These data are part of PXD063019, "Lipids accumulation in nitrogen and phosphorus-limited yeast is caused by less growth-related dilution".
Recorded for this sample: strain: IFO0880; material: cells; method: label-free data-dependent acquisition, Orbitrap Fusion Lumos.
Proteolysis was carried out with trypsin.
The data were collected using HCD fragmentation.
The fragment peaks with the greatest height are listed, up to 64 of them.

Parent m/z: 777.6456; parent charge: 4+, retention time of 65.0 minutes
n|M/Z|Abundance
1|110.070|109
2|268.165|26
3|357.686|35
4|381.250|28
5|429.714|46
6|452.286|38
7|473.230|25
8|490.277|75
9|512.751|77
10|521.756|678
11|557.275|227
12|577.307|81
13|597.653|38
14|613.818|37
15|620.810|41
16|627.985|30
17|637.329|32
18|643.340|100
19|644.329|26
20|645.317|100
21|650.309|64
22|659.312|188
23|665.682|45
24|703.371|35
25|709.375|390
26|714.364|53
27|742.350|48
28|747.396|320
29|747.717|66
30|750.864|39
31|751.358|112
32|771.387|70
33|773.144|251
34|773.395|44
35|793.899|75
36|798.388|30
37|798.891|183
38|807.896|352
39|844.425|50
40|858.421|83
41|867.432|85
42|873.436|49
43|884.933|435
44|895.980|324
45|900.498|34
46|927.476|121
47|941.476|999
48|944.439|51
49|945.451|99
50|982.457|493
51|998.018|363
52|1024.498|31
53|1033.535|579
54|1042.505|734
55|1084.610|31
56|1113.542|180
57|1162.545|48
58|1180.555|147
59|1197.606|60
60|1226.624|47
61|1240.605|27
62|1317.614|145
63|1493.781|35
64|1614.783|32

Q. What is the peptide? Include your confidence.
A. (+42.01)-ATRPAQAEDPTHPSIPGLIAPSSGHSPFAR
Assignment confidence: 99%
Not ruled out: nothing close

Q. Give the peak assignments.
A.
  941.476 b18^2+
  1042.505 y10
  521.756 y10^2+
  1033.535 b20^2+
  982.457 b9
  884.933 b17^2+
  709.375 y21^3+
  998.018 b19^2+
  807.896 b15^2+
  895.980 y18^2+
  747.396 y15^2+
  773.144 p-H2O^4+
  557.275 y11^2+
  659.312 b12^2+
  798.891 b15-H2O^2+
  1113.542 y11
  1180.555 b11
  1317.614 b12
  751.358 b14^2+
  110.070 immonium H
  643.340 y19^3+
  945.451 y9
  867.432 b8
  858.421 y8
  577.307 y5
  512.751 y10-H2O^2+
  490.277 y4
  771.387 y7
  747.717 y22^3+
  650.309 b12-H2O^2+
  1197.606 b24^2+
  714.364 y6
  844.425 b25^3+
  873.436 b26^3+
  742.350 b14-H2O^2+
  1162.545 b11-H2O
  1226.624 y12
  429.714 y8^2+
  665.682 b19^3+
  773.395 p-NH3^4+
  452.286 internal-PGLIA
  597.653 y18^3+
  613.818 y12^2+
  1493.781 y15
  357.686 y6^2+
  1614.783 b15
  1024.498 y10-H2O
  627.985 b18^3+
  381.250 internal-IPGL
  268.165 internal-IPG
  473.230 y9^2+